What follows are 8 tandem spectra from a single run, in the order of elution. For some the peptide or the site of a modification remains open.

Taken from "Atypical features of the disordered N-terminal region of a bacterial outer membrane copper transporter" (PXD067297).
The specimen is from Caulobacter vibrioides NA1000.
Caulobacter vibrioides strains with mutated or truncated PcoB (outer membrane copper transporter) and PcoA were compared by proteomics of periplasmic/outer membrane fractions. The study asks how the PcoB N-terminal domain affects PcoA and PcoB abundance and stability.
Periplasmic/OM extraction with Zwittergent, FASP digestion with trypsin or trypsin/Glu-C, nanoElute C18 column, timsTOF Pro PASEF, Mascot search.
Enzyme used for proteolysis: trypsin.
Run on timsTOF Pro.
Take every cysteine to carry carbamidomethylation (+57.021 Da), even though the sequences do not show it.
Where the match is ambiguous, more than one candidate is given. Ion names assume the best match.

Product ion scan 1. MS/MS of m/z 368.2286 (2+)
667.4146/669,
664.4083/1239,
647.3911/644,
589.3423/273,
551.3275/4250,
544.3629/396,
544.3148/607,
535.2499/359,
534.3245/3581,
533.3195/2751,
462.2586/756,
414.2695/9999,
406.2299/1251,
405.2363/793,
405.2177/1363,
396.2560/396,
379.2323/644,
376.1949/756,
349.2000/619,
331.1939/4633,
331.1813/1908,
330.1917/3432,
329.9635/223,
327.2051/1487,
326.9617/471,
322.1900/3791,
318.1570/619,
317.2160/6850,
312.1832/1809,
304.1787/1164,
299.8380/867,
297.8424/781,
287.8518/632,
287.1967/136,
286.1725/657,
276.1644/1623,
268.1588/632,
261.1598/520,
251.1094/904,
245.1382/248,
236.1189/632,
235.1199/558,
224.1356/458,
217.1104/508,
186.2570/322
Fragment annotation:
y3: 317.2160
y4: 414.2695
y5: 551.3275
y5 2+: 276.1644
y6: 664.4083
b3: 322.1900
b6: 589.3423
y4-H2O: 396.2560
y6-NH3: 647.3911
b3-H2O: 304.1787
b6-H2O 2+: 286.1725
internal-HP: 235.1199
Sequence: AIHPLGK
Conf.: 98%
Order not fixed by the main ion series: L5-G6

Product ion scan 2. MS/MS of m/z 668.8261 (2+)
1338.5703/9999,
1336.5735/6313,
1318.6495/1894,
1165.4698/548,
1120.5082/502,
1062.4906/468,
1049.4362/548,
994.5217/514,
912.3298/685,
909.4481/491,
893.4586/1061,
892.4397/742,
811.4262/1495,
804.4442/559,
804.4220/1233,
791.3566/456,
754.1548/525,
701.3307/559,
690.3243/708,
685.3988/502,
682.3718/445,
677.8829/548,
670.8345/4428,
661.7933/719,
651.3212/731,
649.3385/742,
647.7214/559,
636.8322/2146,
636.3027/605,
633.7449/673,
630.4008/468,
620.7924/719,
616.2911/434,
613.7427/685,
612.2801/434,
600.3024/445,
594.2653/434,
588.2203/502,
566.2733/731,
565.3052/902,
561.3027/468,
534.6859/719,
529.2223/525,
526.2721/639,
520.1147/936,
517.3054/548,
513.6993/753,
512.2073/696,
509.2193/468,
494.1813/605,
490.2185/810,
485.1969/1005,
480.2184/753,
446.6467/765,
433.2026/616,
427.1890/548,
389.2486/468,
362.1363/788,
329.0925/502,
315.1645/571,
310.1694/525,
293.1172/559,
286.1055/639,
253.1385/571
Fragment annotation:
y3: 389.2486
y4: 517.3054
y5: 630.4008
y7: 892.4397
b10: 1049.4362
b5-H2O: 427.1890
Sequence: SGGDKDM(+15.99)IQTLR
Conf.: 90%
Order not fixed by the main ion series: S1-K5, D6-M7, L11-R12

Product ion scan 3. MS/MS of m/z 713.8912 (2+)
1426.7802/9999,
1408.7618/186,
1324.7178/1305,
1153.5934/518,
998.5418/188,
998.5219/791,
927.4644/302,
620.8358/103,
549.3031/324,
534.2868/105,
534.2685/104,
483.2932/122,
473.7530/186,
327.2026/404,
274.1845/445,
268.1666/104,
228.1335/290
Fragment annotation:
y2: 274.1845
b5: 483.2932
b12: 1153.5934
y9-NH3: 927.4644
p: 1426.7802
Sequence: GVVNLPSGTGRDVR
Conf.: 60%
Could also be: another sequence or form (confidence 40%)

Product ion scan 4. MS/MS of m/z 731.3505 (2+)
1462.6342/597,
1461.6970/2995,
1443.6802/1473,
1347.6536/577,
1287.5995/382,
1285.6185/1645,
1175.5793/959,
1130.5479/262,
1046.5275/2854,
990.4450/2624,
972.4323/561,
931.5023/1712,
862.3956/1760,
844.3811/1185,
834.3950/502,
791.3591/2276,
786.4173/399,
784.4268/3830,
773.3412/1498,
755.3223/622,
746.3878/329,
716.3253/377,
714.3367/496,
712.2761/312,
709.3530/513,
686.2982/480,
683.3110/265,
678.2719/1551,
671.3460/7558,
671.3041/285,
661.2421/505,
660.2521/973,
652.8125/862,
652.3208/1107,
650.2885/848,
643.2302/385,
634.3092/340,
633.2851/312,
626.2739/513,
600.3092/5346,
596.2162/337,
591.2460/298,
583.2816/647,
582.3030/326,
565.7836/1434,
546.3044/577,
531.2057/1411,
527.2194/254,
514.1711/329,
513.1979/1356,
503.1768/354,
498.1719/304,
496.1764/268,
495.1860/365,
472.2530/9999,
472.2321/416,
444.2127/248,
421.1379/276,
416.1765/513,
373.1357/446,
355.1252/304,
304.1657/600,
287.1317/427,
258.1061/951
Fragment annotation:
y2: 304.1657
y4: 472.2530
y5: 600.3092
y6: 671.3460
y7: 784.4268
y8: 931.5023
y9: 1046.5275
y10: 1175.5793
y11 2+: 652.3208
b3: 287.1317
b4: 416.1765
b5: 531.2057
b6: 678.2719
b7: 791.3591
b8: 862.3956
b9: 990.4450
b12: 1287.5995
y5-H2O: 582.3030
y5-NH3: 583.2816
y11-H2O: 1285.6185
b5-H2O: 513.1979
b5-NH3: 514.1711
b6-H2O: 660.2521
b6-NH3: 661.2421
b7-H2O: 773.3412
b8-H2O: 844.3811
b9-H2O: 972.4323
a8: 834.3950
p: 1461.6970
internal-QED-H2O: 355.1252
internal-QED: 373.1357
Sequence: GTQEDFLAQPAER
Conf.: 99%
Order not fixed by the main ion series: G1-T2, P10-A11

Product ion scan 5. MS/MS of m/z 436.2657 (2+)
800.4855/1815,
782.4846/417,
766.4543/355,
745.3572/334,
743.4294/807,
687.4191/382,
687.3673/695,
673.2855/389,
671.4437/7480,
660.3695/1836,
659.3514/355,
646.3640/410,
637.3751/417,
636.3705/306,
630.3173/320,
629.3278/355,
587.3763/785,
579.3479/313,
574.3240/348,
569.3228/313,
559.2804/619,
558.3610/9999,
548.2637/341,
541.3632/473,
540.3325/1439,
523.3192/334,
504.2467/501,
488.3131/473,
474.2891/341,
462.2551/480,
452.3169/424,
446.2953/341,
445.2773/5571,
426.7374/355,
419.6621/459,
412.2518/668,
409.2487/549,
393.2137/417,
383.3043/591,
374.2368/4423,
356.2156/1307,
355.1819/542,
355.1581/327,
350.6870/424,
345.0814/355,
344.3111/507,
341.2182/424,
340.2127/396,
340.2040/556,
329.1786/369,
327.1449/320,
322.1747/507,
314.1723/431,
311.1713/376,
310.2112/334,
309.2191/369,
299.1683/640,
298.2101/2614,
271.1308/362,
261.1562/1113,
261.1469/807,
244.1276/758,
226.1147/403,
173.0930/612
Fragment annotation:
y2: 261.1562
y3: 374.2368
y4: 445.2773
y5: 558.3610
y6: 671.4437
y7: 800.4855
b3: 314.1723
y2-NH3: 244.1276
y7-H2O: 782.4846
b4-H2O: 409.2487
a2: 173.0930
internal-ILA: 298.2101
internal-EIL: 356.2156
Sequence: AEILALNK
Conf.: 99%
Order not fixed by the main ion series: N7-K8

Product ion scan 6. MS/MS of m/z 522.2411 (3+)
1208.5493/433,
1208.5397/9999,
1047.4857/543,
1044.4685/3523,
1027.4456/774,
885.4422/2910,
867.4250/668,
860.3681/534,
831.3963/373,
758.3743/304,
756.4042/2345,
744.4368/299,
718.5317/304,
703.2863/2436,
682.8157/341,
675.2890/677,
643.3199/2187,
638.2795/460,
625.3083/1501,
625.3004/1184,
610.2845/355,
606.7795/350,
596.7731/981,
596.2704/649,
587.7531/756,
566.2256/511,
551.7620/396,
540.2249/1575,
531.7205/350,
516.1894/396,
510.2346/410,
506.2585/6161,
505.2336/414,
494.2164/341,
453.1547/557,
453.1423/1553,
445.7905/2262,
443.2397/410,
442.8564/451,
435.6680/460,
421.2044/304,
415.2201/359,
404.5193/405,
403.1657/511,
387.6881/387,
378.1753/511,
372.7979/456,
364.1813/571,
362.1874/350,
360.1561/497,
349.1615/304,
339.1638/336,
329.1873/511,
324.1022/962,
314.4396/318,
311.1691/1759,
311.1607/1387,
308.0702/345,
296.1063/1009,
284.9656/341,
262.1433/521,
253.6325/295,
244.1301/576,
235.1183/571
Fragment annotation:
y2: 262.1433
y4: 506.2585
y4 2+: 253.6325
y5: 643.3199
y6: 756.4042
y7: 885.4422
y9: 1208.5397
y11 2+: 682.8157
y2-H2O: 244.1301
y5-H2O: 625.3083
y7-H2O: 867.4250
b4-H2O: 339.1638
internal-HP: 235.1183
internal-YC-CO: 296.1063
internal-YC: 324.1022
internal-PFD: 360.1561
internal-CEI: 403.1657
internal-YCE: 453.1423
internal-CEIH: 540.2249
internal-YCEI: 566.2256
Sequence: EAGVYCEIHPFDK
Conf.: 99%
Order not fixed by the main ion series: E1-A2, G3-V4, Y5-C6, P10-F11, D12-K13

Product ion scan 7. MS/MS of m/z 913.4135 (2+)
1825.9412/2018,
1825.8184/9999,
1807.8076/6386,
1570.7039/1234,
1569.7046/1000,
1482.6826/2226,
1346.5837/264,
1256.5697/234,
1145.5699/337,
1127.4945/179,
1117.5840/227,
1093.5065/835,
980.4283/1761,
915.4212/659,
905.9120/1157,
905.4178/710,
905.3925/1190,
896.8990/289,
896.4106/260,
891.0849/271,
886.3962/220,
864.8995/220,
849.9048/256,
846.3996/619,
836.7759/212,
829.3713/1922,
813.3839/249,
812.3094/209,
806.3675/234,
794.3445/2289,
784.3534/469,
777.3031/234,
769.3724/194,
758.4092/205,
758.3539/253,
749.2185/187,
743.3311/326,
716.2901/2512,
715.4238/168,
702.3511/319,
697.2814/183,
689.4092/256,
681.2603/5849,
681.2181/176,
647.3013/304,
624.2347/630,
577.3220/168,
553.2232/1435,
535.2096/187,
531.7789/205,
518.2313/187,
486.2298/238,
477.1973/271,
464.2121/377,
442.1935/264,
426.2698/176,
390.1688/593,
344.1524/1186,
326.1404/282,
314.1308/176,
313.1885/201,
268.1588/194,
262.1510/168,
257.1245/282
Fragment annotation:
y2: 262.1510
y4: 464.2121
y5: 624.2347
y6: 681.2603
y7: 794.3445
y8: 980.4283
y9: 1093.5065
y10: 1256.5697
y12: 1482.6826
y13: 1569.7046
b2: 257.1245
b3: 344.1524
b7: 846.3996
b9: 1145.5699
b3-H2O: 326.1404
b5-NH3: 553.2232
b6-NH3: 716.2901
b7-NH3: 829.3713
p: 1825.8184
internal-PEY: 390.1688
internal-QSPE: 442.1935
internal-SPEY: 477.1973
y13 M+1: 1570.7039
Sequence: QQSPEYLWIGCSDSR
Conf.: 99%
Order not fixed by the main ion series: P4-E5, S12-D13, S14-R15

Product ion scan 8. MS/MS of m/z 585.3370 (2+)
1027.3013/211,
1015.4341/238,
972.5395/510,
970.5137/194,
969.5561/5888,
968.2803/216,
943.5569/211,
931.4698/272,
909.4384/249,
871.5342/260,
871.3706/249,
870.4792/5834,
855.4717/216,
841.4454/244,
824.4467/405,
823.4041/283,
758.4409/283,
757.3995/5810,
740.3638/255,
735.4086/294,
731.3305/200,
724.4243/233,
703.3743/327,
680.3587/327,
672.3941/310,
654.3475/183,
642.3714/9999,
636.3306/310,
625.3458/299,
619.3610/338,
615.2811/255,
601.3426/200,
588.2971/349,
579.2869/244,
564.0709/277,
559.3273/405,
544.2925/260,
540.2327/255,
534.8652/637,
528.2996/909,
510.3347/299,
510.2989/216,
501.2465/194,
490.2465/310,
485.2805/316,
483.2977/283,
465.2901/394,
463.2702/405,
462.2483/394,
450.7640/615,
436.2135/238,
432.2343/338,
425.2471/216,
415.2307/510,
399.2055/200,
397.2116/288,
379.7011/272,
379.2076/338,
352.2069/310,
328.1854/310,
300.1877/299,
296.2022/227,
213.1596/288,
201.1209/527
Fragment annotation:
y3: 432.2343
y5: 642.3714
y6: 757.3995
y6 2+: 379.2076
y7: 870.4792
y8: 969.5561
y8 2+: 485.2805
b2: 201.1209
b3: 300.1877
b5: 528.2996
b6: 625.3458
y6-NH3: 740.3638
b5-H2O: 510.2989
internal-VL: 213.1596
internal-VLD: 328.1854
Sequence: TVVLDPLAWR
Conf.: 99%
Order not fixed by the main ion series: T1-V2, A8-R10